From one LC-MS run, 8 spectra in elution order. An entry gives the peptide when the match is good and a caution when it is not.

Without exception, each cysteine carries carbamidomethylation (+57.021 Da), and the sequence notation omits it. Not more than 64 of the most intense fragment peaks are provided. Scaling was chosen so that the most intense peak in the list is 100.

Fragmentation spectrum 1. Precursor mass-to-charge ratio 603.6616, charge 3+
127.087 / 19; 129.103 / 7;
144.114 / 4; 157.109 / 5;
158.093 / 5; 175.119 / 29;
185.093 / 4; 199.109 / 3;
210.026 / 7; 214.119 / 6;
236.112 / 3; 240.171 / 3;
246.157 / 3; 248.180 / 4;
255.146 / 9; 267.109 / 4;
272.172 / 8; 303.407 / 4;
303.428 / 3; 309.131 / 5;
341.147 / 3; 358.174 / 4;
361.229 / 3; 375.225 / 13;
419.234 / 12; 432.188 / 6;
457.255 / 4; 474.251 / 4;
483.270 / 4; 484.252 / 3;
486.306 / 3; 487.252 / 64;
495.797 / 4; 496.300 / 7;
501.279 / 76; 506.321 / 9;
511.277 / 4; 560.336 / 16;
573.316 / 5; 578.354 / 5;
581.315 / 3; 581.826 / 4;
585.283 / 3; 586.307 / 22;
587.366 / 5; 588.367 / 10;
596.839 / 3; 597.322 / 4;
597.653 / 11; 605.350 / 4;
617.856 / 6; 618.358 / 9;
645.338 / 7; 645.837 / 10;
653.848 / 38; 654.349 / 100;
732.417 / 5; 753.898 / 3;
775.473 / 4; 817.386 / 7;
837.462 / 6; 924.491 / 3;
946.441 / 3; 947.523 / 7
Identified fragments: 175.119 y1; 501.279 y4; 817.386 y7; 157.109 b2^2; 375.225 b6^2; 495.797 b8^2; 653.848 b11^2; 158.093 y1-NH3; 483.270 y4-H2O; 484.252 y4-NH3; 585.283 y10-H2O^2; 506.321 b4-NH3; 732.417 b6-NH3; 645.338 b11-NH3^2; 597.322 precursor-NH3^3; 496.300 b8^2 13C; 597.653 precursor-NH3^3 13C; 645.837 b11-NH3^2 13C; 654.349 b11^2 13C
Putative peptide: RRPIPELQSNDPTQR with an M+2 precursor
Reliability: fairly high
Modified residues: none; From protein: DNA polymerase I (polA, A0A0S4KY80); Taxon: Candidatus Nitrospira

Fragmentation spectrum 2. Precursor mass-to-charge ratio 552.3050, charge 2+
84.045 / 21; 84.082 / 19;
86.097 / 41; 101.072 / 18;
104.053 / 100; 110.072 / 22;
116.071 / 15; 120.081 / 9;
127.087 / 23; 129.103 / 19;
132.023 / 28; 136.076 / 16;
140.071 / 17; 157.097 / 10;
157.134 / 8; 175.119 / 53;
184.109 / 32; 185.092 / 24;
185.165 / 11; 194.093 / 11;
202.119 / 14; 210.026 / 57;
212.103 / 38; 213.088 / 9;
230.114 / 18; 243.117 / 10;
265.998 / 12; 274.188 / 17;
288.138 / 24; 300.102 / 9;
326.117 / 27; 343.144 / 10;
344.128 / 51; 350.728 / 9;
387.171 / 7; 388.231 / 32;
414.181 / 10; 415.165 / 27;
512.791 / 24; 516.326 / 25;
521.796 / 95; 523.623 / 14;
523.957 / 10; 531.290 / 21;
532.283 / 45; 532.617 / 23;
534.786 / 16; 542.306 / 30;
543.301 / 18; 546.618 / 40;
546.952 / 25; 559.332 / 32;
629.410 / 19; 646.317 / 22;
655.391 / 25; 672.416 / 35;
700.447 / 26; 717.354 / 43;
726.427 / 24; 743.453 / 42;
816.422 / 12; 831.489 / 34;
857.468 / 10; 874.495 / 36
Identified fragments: 175.119 y1; 274.188 y2; 388.231 y3; 559.332 y4; 672.416 y5; 743.453 y6; 874.495 y7; 230.114 b2; 542.306 y4-NH3; 655.391 y5-NH3; 726.427 y6-NH3; 857.468 y7-NH3; 212.103 b2-H2O; 213.088 b2-NH3; 343.144 b3-H2O; 344.128 b3-NH3; 414.181 b4-H2O; 415.165 b4-NH3; 101.072 a1; 202.119 a2; 543.301 precursor-H2O^2; 84.045 immonium Q-NH3; 86.097 immonium L/I; 104.053 immonium M
Putative peptide: QTMALK(+43.01)NVR
Reliability: fairly high
Modified residues: carbamylation on K6; Error: +3.4 ppm; From protein: pre-crRNA processing endonuclease (NITINOP_2579, A0A0S4KUS9); Taxon: Candidatus Nitrospira

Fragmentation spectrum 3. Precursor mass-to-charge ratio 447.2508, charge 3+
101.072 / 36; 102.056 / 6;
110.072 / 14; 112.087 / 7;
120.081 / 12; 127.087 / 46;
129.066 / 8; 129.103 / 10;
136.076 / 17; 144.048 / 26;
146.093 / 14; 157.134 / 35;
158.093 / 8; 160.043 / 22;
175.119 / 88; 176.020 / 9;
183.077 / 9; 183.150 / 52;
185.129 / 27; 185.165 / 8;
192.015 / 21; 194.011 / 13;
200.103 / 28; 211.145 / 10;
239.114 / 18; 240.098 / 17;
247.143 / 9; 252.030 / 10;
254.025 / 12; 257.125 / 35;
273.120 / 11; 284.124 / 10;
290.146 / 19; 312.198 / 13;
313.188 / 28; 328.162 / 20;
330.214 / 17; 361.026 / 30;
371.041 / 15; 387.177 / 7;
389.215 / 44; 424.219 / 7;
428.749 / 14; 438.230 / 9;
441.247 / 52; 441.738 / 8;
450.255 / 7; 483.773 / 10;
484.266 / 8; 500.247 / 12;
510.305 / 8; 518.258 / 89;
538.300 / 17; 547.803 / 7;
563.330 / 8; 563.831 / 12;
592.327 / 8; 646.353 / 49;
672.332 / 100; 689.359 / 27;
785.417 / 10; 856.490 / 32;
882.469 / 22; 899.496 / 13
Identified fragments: 175.119 y1; 290.146 y2; 389.215 y3; 518.258 y4; 689.359 y5; 899.496 y7; 450.255 y7^2; 185.129 b2; 313.188 b3; 441.247 b4; 538.300 b5; 158.093 y1-NH3; 273.120 y2-NH3; 500.247 y4-H2O; 672.332 y5-NH3; 785.417 y6-NH3; 882.469 y7-NH3; 441.738 y7-NH3^2; 424.219 b4-NH3; 157.134 a2; 510.305 a5; 183.150 internal-PI-CO; 200.103 internal-AQ; 211.145 internal-PI; 257.125 internal-QQ; 328.162 internal-AQQ; 101.072 immonium Q; 102.056 immonium E; 112.087 immonium R-NH3
Putative peptide: IAQQPIK(+43.01)EVDR
Reliability: fairly high
Modified residues: carbamylation on K7; Error: +3.7 ppm; From protein: Putative Peptidoglycan-associated lipoprotein (NITINOP_2314, A0A0S4KXL5); Taxon: Candidatus Nitrospira

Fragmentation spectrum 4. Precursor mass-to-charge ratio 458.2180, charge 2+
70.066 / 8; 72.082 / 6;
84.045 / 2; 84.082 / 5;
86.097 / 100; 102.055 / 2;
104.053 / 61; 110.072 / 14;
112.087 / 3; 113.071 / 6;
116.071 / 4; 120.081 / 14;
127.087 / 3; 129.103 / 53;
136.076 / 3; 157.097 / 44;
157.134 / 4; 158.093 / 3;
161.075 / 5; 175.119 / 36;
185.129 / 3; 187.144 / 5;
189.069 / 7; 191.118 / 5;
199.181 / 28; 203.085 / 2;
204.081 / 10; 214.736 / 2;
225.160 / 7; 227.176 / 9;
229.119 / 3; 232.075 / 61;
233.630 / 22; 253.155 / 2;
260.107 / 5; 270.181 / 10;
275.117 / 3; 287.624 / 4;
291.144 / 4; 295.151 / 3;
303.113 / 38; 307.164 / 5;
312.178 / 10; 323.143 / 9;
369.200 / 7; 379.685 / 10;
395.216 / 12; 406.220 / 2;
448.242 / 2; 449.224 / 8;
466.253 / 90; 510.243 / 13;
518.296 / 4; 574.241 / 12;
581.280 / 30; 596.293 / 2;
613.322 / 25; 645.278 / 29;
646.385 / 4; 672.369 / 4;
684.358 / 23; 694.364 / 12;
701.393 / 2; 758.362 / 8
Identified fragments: 175.119 y1; 312.178 y2; 369.200 y3; 466.253 y4; 233.630 y4^2; 613.322 y5; 307.164 y5^2; 684.358 y6; 232.075 b2; 303.113 b3; 158.093 y1-NH3; 295.151 y2-NH3; 448.242 y4-H2O; 449.224 y4-NH3; 596.293 y5-NH3; 204.081 a2; 275.117 a3; 203.085 internal-MA; 70.066 immonium P; 104.053 immonium M; 110.072 immonium H; 112.087 immonium R-NH3; 120.081 immonium F
Putative peptide: (+43.01)-GMAFPGHR
Reliability: fairly high
Modified residues: carbamylation on the N-terminus; Error: +3.6 ppm; From protein: HD/PDEase domain-containing protein (NITINOP_3143, A0A0S4KUM5); Taxon: Candidatus Nitrospira

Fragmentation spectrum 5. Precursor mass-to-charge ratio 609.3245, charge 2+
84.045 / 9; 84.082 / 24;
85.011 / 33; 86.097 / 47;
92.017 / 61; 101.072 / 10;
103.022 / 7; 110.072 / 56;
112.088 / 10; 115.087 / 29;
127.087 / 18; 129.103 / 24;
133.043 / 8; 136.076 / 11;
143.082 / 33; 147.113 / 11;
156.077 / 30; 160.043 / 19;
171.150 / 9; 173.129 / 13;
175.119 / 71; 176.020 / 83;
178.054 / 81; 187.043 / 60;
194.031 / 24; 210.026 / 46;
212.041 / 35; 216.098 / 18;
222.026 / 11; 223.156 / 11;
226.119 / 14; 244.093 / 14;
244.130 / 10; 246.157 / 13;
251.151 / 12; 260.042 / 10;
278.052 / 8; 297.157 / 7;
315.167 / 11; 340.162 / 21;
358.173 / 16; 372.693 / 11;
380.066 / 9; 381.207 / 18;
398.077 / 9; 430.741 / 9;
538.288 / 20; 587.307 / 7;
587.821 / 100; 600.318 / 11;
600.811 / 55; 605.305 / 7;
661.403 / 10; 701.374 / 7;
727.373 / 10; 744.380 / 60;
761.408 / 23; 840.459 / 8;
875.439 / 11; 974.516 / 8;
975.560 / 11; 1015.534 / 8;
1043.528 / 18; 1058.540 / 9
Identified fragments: 175.119 y1; 761.408 y6; 381.207 y6^2; 430.741 y7^2; 974.516 y8; 538.288 y9^2; 143.082 b1; 244.130 b2; 358.173 b3; 1043.528 b9; 744.380 y6-NH3; 372.693 y6-NH3^2; 1058.540 y9-NH3; 226.119 b2-H2O; 340.162 b3-H2O; 115.087 a1; 1015.534 a9; 600.318 precursor-H2O^2; 600.811 precursor-NH3^2; 297.157 internal-TNV-H2O; 315.167 internal-TNV; 84.045 immonium E-H2O; 112.088 immonium R-NH3
Putative peptide: (+43.01)-VTNVPGRFER
Reliability: fairly high
Modified residues: carbamylation on the N-terminus; Error: +2.6 ppm; From protein: UDP-N-acetylmuramoyl-L-alanyl-D-glutamate--2,6-diaminopimelate ligase (murE, A0A0S4KPK4); Taxon: Candidatus Nitrospira

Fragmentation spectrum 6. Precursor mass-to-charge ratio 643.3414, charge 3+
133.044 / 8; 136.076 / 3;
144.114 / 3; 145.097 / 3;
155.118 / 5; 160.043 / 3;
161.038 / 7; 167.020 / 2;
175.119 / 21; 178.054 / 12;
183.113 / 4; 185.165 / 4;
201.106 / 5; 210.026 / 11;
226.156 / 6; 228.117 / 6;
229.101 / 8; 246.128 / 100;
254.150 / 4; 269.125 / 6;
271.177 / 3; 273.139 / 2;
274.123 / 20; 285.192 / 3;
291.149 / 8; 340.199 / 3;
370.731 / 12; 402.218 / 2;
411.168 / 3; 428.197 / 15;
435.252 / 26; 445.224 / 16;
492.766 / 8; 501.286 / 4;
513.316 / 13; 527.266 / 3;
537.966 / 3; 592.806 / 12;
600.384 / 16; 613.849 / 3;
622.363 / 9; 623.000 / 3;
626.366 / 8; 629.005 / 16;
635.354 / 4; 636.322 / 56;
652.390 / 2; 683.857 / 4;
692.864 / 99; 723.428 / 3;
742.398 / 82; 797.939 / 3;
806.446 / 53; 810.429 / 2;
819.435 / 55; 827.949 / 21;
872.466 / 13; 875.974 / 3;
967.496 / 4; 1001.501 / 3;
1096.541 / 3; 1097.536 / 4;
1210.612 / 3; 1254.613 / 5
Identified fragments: 175.119 y1; 513.316 y4; 370.731 y6^2; 435.252 y7^2; 492.766 y8^2; 592.806 y10^2; 636.322 y11^2; 692.864 y12^2; 742.398 y13^2; 827.949 y14^2; 274.123 b2; 445.224 b3; 652.390 y5-NH3; 723.428 y6-NH3; 967.496 y8-NH3; 1096.541 y9-NH3; 1254.613 y11-NH3; 683.857 y12-H2O^2; 819.435 y14-NH3^2; 875.974 y15-NH3^2; 428.197 b3-NH3; 527.266 b4-NH3; 133.044 a1; 246.128 a2; 271.177 internal-K(+43.01)V; 285.192 internal-IK(+43.01)
Putative peptide: CIK(+43.01)VISAEDEARPLQR
Reliability: fairly high
Modified residues: carbamylation on K3; Error: +4.1 ppm; From protein: NADH-quinone oxidoreductase subunit I (nuoI, A0A0S4KNZ8); Taxon: Candidatus Nitrospira

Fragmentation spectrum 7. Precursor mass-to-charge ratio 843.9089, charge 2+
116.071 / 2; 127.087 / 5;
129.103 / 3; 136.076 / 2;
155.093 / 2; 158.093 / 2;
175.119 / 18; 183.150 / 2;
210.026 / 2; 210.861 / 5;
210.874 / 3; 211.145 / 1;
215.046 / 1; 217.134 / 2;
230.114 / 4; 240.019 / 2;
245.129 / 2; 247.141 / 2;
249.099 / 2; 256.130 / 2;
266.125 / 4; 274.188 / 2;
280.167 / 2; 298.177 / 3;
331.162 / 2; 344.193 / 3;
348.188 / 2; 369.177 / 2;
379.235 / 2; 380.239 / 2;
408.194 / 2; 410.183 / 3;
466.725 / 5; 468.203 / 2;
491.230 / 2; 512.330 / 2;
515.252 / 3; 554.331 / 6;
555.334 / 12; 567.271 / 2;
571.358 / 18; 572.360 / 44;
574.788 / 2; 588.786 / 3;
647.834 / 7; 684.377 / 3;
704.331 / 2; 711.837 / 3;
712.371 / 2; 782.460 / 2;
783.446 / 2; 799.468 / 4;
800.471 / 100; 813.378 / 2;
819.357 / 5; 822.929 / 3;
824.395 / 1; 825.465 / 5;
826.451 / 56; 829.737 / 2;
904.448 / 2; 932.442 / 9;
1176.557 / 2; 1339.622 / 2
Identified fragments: 247.141 y2; 348.188 y3; 266.125 b2; 468.203 b4; 567.271 b5; 704.331 b6; 819.357 b7; 410.183 b7^2; 932.442 b8; 466.725 b8^2; 515.252 b9^2; 1176.557 b10; 588.786 b10^2; 1339.622 b11; 230.114 y2-NH3; 331.162 y3-NH3; 249.099 b2-NH3; 711.837 b12-H2O^2; 904.448 a8; 136.076 immonium Y
Putative peptide: HQAMVHDLPFYTK(+43.01)G
Reliability: low

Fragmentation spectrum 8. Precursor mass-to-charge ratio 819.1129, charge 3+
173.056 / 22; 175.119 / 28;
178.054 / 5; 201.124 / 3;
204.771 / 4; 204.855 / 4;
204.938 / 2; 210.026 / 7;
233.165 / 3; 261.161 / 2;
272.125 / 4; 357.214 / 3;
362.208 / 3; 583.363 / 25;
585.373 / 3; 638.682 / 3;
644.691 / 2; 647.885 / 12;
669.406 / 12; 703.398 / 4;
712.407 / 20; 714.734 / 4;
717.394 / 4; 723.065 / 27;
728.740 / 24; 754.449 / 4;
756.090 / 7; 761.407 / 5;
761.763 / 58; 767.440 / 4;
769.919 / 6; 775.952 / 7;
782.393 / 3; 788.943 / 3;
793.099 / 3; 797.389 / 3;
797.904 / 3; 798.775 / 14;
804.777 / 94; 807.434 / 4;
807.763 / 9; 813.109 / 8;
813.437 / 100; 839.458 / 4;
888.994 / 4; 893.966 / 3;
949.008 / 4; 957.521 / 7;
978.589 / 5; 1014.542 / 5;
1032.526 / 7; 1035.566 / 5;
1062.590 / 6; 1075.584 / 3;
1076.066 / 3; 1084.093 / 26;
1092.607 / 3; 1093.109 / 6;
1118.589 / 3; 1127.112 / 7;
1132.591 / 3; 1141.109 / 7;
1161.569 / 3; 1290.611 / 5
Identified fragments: 175.119 y1; 669.406 y6; 583.363 y11^2; 647.885 y12^2; 712.407 y13^2; 769.919 y14^2; 1092.607 y20^2; 728.740 y20^3; 761.763 y21^3; 173.056 b1; 272.125 b2; 1032.526 b9; 1161.569 b10; 1290.611 b11; 893.966 b16^2; 1141.109 b21^2; 978.589 y9-NH3; 703.398 y13-H2O^2; 839.458 y15-NH3^2; 888.994 y16-NH3^2; 957.521 y17-NH3^2; 1035.566 y19-NH3^2; 1084.093 y20-NH3^2; 1132.591 b21-NH3^2; 813.109 precursor-H2O^3; 813.437 precursor-NH3^3; 1093.109 y20^2 13C
Putative peptide: (+43.01)-EVPGVHVRDEEGLGIRPNIGIR
Reliability: low

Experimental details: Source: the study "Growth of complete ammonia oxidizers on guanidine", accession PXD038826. The analysed material came from Candidatus Nitrospira inopinata. Cells lysed in urea/thiourea, reduced with DTT, alkylated with iodoacetamide, trypsin digested, desalted on C18 ZipTips; nanoLC-MS on Q Exactive HF, Orbitrap MS 350-1550 m/z at 120,000 resolution. The enzyme used for digestion was trypsin. The instrument in this experiment was Q Exactive HF; ions were fragmented by HCD.